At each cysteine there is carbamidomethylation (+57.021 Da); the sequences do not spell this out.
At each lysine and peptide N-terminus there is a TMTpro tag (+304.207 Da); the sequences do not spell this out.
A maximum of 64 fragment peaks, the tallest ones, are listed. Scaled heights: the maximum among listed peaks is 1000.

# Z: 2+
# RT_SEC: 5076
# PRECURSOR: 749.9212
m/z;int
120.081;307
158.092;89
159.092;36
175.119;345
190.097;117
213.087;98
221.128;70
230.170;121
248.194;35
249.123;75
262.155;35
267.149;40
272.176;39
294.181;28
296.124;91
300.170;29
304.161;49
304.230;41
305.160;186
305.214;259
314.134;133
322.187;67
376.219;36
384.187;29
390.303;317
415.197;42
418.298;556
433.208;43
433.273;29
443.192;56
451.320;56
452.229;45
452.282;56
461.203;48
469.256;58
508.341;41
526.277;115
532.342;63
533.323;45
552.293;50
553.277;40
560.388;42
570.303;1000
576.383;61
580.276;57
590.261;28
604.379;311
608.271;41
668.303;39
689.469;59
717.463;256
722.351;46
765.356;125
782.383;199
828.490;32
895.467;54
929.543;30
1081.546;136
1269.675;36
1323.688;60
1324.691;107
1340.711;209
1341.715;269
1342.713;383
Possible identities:
1) IWIPDTFFR, probability 50%
2) LWIPDTFFR, probability 50%
Neutral mass: 1497.828 Da
Fragment annotation (top candidate):
imm F	120.081
y_1-17	158.092
imm W	159.092
y_1	175.119
int PD	213.087
int TF-28	221.128
int TF	249.123
int WI-28	272.176
int PDT-18	296.124
int WI	300.170
y_2-17	305.160
cleaved tag	305.214
int PDT	314.134
y_2	322.187
a_1	390.303
b_1	418.298
y_3-17	452.229
int PDTF	461.203
y_3	469.256
y_4-18	552.293
y_4-17	553.277
y_4	570.303
a_2	576.383
b_2	604.379
int PDTFF	608.271
y_5-17	668.303
a_3	689.469
b_3	717.463
y_6-17	765.356
y_6	782.383
y_7	895.467
b_5	929.543
y_8	1081.546

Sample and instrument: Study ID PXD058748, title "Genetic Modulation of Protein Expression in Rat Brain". Biological source: Rattus norvegicus. Conditions of this sample: material: whole brain. The digesting enzyme was trypsin. For these measurements the instrument was Orbitrap Fusion and fragmentation was done by HCD.